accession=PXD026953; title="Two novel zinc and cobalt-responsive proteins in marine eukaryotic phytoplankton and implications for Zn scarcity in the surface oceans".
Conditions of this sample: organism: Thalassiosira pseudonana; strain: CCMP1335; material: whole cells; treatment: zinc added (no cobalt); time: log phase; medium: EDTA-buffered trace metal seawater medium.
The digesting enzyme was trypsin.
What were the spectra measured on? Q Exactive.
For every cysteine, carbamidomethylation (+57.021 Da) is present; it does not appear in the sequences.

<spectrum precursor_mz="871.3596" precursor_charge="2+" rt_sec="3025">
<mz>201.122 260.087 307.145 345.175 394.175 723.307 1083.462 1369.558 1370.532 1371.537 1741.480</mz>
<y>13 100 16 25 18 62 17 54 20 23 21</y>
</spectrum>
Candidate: SGDIGNDSCLSNQSCK (high)
Modified residues: only the fixed ones
Formula: C65H108N22O30S2
Calculated monoisotopic mass: 1740.7043 Da
Explained intensity: 76%
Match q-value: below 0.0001
Protein: DUF7640 domain-containing protein (THAPSDRAFT_8219, B8C8R2)
Position in protein: 576-591
Peak identities: 260.09 = b(3), 723.31 = y(6), 1369.56 = y(12), 394.18 = y(3), 1083.46 = y(9), 307.15 = y(2), 201.12 = internal LS